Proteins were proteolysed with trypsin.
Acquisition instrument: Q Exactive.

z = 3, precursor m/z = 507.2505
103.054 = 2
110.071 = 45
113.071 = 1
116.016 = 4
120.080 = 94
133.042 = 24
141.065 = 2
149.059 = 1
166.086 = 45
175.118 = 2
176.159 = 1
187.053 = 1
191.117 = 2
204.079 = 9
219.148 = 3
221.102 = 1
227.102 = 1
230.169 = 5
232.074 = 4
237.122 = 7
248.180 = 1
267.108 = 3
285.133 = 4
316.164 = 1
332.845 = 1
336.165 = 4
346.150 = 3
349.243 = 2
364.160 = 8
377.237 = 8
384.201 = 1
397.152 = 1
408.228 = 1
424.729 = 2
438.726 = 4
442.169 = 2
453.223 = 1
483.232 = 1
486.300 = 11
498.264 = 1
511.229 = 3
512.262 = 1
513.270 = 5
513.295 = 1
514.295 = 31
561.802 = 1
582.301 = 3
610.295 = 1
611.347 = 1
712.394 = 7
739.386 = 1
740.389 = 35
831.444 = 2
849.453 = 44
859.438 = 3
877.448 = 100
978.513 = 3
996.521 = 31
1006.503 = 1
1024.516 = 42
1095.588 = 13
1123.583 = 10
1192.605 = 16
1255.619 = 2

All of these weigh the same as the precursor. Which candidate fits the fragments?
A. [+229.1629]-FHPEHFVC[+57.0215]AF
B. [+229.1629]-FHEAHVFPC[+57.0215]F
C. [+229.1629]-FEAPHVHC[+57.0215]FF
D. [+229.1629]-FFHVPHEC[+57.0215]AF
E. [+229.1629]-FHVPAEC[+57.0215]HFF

The peptide is [+229.1629]-FHPEHFVC[+57.0215]AF (A).

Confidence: 0.99
Peak identities: imm H (110.071), imm F (120.080), imm C(cam) (133.042), y1 (166.086), int. C[+57.0215]A-CO (204.079), int. PE (227.102), intact tag (230.169), int. C[+57.0215]A (232.074), y2 (237.122), int. EH (267.108), int. HF (285.133), int. HPE-H2O (346.150), a1 (349.243), int. HPE (364.160), b1 (377.237), int. HFV (384.201), y3 (397.152), a2 (486.300), int. PEHF (511.229), b2 (514.295), int. PEHFV (610.295), b3 (611.347), a4 (712.394), b4 (740.389), a5 (849.453), b5-H2O (859.438), b5 (877.448), a6 (996.521), b6-H2O (1006.503), b6 (1024.516), a7 (1095.588), b7 (1123.583)